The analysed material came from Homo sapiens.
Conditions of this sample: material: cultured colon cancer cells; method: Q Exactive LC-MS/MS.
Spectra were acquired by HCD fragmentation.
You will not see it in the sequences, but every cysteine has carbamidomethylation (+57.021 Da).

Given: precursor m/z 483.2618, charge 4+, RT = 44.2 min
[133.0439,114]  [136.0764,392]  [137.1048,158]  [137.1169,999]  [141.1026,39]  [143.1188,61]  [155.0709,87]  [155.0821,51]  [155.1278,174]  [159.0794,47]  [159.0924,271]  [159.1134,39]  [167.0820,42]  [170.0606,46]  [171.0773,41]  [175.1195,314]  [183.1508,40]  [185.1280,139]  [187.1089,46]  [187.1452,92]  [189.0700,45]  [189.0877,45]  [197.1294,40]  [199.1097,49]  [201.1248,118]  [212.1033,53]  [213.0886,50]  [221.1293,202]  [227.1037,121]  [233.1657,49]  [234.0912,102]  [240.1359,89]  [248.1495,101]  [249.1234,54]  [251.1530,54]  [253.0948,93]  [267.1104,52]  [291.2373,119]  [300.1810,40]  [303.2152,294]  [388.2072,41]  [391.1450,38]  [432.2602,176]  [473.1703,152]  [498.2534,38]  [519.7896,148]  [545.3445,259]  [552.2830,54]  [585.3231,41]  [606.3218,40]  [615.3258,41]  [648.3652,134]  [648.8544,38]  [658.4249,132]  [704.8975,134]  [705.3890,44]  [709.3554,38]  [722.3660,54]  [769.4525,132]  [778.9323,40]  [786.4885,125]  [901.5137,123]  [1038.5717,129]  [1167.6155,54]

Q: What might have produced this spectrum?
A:
  LCTFLKEHDQLIEKR	99%

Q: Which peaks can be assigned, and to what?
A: y1 = 175.1195, y2 = 303.2152, y3 = 432.2602, y4 = 545.3445, y5 = 658.4249, y6 = 786.4885, y7 = 901.5137, y8 = 1038.5717, y8 2+ = 519.7896, y9 = 1167.6155, y10 2+ = 648.3652, y11 2+ = 704.8975, y14 3+ = 606.3218, y6-NH3 = 769.4525, immonium C(cam) = 133.0439

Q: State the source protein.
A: Exportin-1 (XPO1, O14980), residues 326 to 340.